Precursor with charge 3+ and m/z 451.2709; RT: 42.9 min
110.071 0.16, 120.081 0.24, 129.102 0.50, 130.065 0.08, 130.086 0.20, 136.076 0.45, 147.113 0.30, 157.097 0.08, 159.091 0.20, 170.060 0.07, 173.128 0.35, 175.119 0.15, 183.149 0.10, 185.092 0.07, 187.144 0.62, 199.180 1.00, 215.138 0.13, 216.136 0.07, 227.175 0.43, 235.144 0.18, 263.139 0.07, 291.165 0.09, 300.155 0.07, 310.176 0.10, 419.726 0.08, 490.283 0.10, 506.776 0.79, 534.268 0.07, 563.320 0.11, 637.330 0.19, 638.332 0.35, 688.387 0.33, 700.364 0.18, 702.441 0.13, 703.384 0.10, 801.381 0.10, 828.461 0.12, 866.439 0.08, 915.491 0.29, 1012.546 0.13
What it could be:
1. LILPSKYNLYK, near certain, 99%
Modified residues: none; Intensity explained: 54%; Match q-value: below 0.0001; Measured neutral mass: 1350.791 Da; Residues whose order the peaks leave open: Y7-L9
Peak labels:
110.071 0.16 ?, 120.081 0.24 ?, 129.102 0.50 y1-H2O, 130.065 0.08 ?, 130.086 0.20 y1-NH3, 136.076 0.45 Imm-Y, 147.113 0.30 y1, 157.097 0.08 int PS-CO, 159.091 0.20 ?, 170.060 0.07 ?, 173.128 0.35 ?, 175.119 0.15 ?, 183.149 0.10 ?, 185.092 0.07 int PS, 187.144 0.62 ?, 199.180 1.00 a2, 215.138 0.13 ?, 216.136 0.07 ?, 227.175 0.43 b2, 235.144 0.18 ?, 263.139 0.07 ?, 291.165 0.09 ?, 300.155 0.07 ?, 310.176 0.10 y2, 419.726 0.08 ?, 490.283 0.10 ?, 506.776 0.79 y8^2, 534.268 0.07 ?, 563.320 0.11 y9^2, 637.330 0.19 ?, 638.332 0.35 ?, 688.387 0.33 ?, 700.364 0.18 y5, 702.441 0.13 ?, 703.384 0.10 ?, 801.381 0.10 ?, 828.461 0.12 y6, 866.439 0.08 ?, 915.491 0.29 y7, 1012.546 0.13 y8

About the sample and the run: Origin (species): Maribacter sp. MAR_2009_72. Proteins were proteolysed with trypsin. Fragmentation: HCD; instrument: Q Exactive HF.